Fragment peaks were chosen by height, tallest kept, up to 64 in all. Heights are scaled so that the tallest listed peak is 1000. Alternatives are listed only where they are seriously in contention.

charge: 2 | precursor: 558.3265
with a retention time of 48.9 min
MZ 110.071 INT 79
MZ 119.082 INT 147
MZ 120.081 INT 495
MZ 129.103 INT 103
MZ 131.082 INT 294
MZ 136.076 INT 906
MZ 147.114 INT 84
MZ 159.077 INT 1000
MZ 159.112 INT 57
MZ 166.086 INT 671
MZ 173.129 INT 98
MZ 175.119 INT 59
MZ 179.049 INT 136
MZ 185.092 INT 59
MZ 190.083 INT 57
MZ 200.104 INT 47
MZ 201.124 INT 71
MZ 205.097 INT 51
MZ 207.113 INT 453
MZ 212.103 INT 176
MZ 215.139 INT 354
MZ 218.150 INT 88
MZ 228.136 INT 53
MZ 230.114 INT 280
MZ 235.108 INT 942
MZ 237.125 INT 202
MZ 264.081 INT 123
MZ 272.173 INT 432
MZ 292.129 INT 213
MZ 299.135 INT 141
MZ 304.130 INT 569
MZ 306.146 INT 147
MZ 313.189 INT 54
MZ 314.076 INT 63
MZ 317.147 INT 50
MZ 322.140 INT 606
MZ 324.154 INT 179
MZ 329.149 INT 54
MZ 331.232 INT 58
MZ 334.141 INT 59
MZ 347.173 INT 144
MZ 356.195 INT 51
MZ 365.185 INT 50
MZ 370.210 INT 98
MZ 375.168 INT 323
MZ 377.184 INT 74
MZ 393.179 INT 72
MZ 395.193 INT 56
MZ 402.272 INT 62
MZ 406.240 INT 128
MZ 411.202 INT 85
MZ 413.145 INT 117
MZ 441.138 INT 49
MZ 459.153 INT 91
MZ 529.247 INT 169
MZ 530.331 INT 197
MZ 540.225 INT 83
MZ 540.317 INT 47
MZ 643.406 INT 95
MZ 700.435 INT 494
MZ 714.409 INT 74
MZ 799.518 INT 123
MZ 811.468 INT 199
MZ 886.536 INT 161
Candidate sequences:
  TGASVGIGAAIAK (confidence 99%)
PTMs: none | Chemical formula: C48H86N14O16 | Theoretical neutral mass: 1114.6346 Da | Intensity explained: 28% | Bond coverage: 10 of 12 | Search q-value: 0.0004 | Observed mass: 1114.638 Da | Specificity: one end was not made by the enzyme
Labelled peaks: 129.103 = y1-H2O | 131.082 = a2 | 147.114 = y1 | 159.077 = b2 | 200.104 = internal GAA | 201.124 = y2-NH3 | 212.103 = b3-H2O | 218.150 = y2 | 228.136 = internal GIG | 230.114 = b3 | 299.135 = b4-H2O | 313.189 = internal IGAA | 317.147 = b4 | 331.232 = y3 | 402.272 = y4 | 530.331 = y6 | 643.406 = y7 | 700.435 = y8 | 799.518 = y9 | 886.536 = y10

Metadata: Organism: Danio rerio. Experimental condition: material: gut; genotype: wild type. The protease here was trypsin. The instrument in this experiment was Orbitrap Exploris 480; ions were fragmented by HCD.